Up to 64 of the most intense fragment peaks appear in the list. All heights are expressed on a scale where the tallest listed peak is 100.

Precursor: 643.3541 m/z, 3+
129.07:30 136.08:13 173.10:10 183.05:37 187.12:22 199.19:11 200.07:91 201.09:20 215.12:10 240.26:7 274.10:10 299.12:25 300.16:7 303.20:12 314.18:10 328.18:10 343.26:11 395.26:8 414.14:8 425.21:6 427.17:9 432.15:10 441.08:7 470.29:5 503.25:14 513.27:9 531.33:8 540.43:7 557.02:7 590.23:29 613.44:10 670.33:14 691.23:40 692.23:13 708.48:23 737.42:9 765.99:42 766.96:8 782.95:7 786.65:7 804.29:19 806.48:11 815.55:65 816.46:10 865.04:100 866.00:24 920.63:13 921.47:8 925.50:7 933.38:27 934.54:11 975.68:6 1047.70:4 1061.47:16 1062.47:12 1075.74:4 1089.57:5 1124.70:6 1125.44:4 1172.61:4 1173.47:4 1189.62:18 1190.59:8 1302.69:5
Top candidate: AQVVDLLQKELTSAEQR
Confidence: 99%
Calculated monoisotopic mass: 1927.0375 Da; Precursor error: +1.6 ppm; Share of listed intensity explained: 67%; Bond coverage: 14 of 16; Protein's organism: Mus musculus; Measured neutral mass: 1927.040 Da; Order taken from the database: A1-Q2, Q16-R17
Fragment assignments:
ion	m/z
b2-NH3	183.05
b2	200.07
b3	299.12
y2	303.20
y3-H2O	414.14
b8-H2O(2+)	425.21
y3	432.15
y4	503.25
b5	513.27
y9(2+)	531.33
y5	590.23
b12(2+)	670.33
y6	691.23
y6 M+1	692.23
y12(2+)	708.48
y13(2+)	765.99
y7	804.29
y14-H2O(2+)	806.48
y14(2+)	815.55
y15(2+)	865.04
y8	933.38
y8 M+1	934.54
y9	1061.47
y9 M+1	1062.47
b10	1124.70
y10-NH3	1172.61
y10-NH3 M+1	1173.47
y10	1189.62
y10 M+1	1190.59
y11	1302.69

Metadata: The analysed material came from Mus musculus. Digestion protease: trypsin. Instrument: Orbitrap Fusion; fragmentation: HCD. The fragment scans are low resolution (about ±0.5 m/z).